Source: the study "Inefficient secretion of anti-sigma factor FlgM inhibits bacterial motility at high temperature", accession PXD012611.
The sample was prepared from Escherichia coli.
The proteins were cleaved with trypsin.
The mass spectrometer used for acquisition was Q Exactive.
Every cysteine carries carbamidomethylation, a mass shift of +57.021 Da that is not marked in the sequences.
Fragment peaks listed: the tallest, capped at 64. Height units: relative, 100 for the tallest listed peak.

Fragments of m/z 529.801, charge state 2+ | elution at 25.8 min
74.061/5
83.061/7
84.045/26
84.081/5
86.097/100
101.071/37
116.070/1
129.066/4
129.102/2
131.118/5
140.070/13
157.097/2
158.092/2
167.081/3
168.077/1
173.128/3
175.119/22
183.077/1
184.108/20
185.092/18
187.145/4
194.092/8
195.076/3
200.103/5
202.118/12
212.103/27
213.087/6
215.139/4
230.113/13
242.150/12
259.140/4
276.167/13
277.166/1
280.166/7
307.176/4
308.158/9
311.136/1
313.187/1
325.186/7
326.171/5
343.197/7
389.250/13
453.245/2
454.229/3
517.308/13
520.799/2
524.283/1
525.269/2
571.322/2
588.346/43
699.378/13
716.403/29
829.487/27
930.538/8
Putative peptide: QTLQAQLTR
Reliability: near certain
Modified residues: none | Matched intensity: 80% | Cleavages seen: 8 of 8 | Stretches of unproven order: none
What each peak is:
74.061  T immonium
84.045  Q-NH3 immonium
86.097  L/I immonium
101.071  a1
158.092  y1-NH3
175.119  y1
187.145  int(TL-CO)
200.103  int(QA)
202.118  a2
212.103  b2-H2O
213.087  b2-NH3
215.139  int(TL)
230.113  b2
242.150  int(LQ)
259.140  y2-NH3
276.167  y2
313.187  int(LQA)
325.186  b3-H2O
326.171  b3-NH3
343.197  b3
389.250  y3
453.245  b4-H2O
454.229  b4-NH3
517.308  y4
520.799  precursor-H2O++
524.283  b5-H2O
525.269  b5-NH3
571.322  y5-NH3
588.346  y5
699.378  y6-NH3
716.403  y6
829.487  y7
930.538  y8